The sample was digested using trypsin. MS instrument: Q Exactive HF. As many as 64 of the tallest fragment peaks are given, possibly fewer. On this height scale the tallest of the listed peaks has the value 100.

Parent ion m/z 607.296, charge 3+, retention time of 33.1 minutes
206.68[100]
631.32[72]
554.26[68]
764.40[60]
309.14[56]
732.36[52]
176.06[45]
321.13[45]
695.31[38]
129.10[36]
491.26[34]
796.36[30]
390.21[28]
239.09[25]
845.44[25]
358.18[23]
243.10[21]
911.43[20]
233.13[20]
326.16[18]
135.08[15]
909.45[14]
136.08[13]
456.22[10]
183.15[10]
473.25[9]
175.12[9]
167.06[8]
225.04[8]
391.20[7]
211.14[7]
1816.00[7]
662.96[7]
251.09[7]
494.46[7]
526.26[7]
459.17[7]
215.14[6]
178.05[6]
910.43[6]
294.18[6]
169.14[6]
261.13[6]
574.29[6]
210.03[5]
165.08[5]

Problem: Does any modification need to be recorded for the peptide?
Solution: Yes, oxidation on M7 and oxidation on M11.

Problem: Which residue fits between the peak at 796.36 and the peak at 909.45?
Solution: The spacing of 113.09 matches leucine or isoleucine (L/I), whose residue mass is 113.08.

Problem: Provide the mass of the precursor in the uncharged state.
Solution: Subtract 1.00728 from the m/z and multiply the result by 3: 1818.866 Da.

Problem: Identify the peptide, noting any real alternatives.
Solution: KFDYPIM(+15.99)ITGM(+15.99)TGGTR, probability 99%

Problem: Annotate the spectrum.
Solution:
136.08 → immonium Y
175.12 → y1
326.16 → b5 2+
358.18 → PIM(+15.99) internal
390.21 → y4
391.20 → b3
456.22 → b7 2+
473.25 → y5-H2O
491.26 → y5
554.26 → b4
574.29 → y6-CH4SO
631.32 → y7-CH4SO
695.31 → y7
732.36 → y8-CH4SO
764.40 → b6
796.36 → y8
845.44 → y9-CH4SO
909.45 → y9
911.43 → b7